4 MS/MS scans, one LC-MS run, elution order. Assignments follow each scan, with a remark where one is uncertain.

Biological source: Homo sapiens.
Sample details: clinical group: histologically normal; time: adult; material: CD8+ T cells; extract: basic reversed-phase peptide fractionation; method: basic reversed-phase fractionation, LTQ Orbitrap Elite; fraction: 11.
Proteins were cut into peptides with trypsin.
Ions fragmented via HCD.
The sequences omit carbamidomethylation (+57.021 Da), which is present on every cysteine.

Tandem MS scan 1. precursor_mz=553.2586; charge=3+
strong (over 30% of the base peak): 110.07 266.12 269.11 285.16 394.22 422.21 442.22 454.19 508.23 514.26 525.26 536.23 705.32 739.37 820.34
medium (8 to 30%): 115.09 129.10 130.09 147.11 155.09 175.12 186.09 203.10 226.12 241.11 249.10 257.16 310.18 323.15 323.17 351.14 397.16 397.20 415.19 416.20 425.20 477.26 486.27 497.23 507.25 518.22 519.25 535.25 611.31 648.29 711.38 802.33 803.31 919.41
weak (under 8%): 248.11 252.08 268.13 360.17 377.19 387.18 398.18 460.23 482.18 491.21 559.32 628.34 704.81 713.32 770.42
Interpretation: KGDNVPQVN[Deamidated]GENTER
Confidence: 90%
Runners-up: nothing close
Formula: C66H108N22O28
Intensity explained: 27%
Bond coverage: 9 of 14
From protein: SR-related and CTD-associated factor 8 (SCAF8, Q9UPN6)
Position in protein: 1207-1221
Organism: Homo sapiens
Ion assignments: y7 = 820.34, b5 = 514.26, y6 = 705.32, b7 = 739.37, y8 = 919.41, b5-NH3 = 497.23, a5 = 486.27, y4 = 519.25, y1 = 175.12, b6 = 611.31, y5 = 648.29, y7-NH3 = 803.31, y7-H2O = 802.33, b4 = 415.19, a7 = 711.38

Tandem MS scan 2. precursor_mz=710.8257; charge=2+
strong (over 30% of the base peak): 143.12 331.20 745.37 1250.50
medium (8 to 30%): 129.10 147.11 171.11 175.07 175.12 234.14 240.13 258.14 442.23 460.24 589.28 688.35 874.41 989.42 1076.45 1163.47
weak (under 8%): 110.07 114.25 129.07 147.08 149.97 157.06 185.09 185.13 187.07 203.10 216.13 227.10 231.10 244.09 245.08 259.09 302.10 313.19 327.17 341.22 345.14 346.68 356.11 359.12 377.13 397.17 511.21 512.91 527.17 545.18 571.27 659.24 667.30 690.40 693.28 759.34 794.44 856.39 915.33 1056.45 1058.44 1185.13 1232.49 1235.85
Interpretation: GISSSN[Deamidated]EGVEEPSK
Confidence: 98%
Runners-up: nothing close
Formula: C57H93N15O27
Intensity explained: 69%
Bond coverage: 10 of 13
From protein: CDKN2A-interacting protein (CDKN2AIP, Q9NXV6)
Position in protein: 129-142
Organism: Homo sapiens
Ion assignments: a2 = 143.12, y3 = 331.20, y7 = 745.37, b2 = 171.11, y5 = 589.28, y8 = 874.41, y1-H2O = 129.10, y4-H2O = 442.23, y2 = 234.14, y4 = 460.24, y1 = 147.11, b3 = 258.14, y6 = 688.35, b3-H2O = 240.13, internal SS = 175.07, internal SS-CO = 147.08, y3-H2O = 313.19, internal SSSN[Deamidated] = 377.13, internal EE-CO = 231.10, b4-H2O = 327.17, y5-H2O = 571.27, internal PS = 185.09, internal SS-H2O = 157.06, internal N[Deamidated]E = 245.08, y2-H2O = 216.13, internal EG = 187.07, internal EE = 259.09, internal N[Deamidated]EG = 302.10, internal EP = 227.10

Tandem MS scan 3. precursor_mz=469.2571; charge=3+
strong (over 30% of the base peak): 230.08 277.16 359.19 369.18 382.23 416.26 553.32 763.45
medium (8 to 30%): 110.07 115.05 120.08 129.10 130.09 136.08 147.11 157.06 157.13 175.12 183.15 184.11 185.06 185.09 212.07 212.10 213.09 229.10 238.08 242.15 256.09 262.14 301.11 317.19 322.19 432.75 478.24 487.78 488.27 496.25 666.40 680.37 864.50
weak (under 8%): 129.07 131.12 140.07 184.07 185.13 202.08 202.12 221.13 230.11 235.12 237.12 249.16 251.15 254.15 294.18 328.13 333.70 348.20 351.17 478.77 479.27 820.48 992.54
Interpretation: NN[Deamidated]ALQTPLHVAAR
Confidence: 50%
Runners-up: N[Deamidated]NALQTPLHVAAR (50%)
From protein: Serine/threonine-protein phosphatase 6 regulatory ankyrin repeat subunit B (ANKRD44, Q8N8A2)
Position in protein: 939-951
Organism: Homo sapiens
Ion assignments (first sequence): y7 = 763.45, b2 = 230.08, y5 = 553.32, y7++ = 382.23, y4 = 416.26, y5++ = 277.16, y8 = 864.50, y9-NH3++ = 488.27, imm. H = 110.07, y3 = 317.19, b3 = 301.11, y8++ = 432.75, internal AL-CO = 157.13, y1 = 175.12, y6 = 666.40, internal LQ = 242.15, internal QT-H2O = 212.10, y9-H2O++ = 487.78, b2-H2O = 212.07, y6++ = 333.70, internal AL = 185.13, internal QT = 230.11, a2 = 202.08, internal QT-CO = 202.12, internal LH = 251.15, internal PLH = 348.20

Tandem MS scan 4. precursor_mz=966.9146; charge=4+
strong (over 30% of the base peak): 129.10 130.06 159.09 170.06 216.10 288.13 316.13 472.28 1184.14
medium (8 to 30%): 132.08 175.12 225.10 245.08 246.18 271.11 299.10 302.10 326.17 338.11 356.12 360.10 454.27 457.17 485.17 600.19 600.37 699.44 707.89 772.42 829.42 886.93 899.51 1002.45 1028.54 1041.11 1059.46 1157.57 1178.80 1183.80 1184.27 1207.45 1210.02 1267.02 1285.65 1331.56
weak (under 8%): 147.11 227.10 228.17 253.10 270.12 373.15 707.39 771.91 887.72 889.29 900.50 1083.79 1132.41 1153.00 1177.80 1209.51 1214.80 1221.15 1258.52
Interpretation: WEGEDEDEDVKDNWDDDDDEKKEEAEVKPEVK
Confidence: 90%
Runners-up: nothing close
Formula: C162H238N40O70
Intensity explained: 43%
Bond coverage: 8 of 31
From protein: Eukaryotic translation initiation factor 3 subunit J (EIF3J, O75822)
Position in protein: 39-70
Organism: Homo sapiens
Ion assignments: imm. W = 159.09, y4 = 472.28, b2 = 316.13, a2 = 288.13, y1-H2O = 129.10, y2 = 246.18, y5 = 600.37, internal PEV = 326.17, y8 = 899.51, y4-H2O = 454.27, internal DED = 360.10, y6 = 699.44, internal GED = 302.10, y2-H2O = 228.17, b3 = 373.15, y1 = 147.11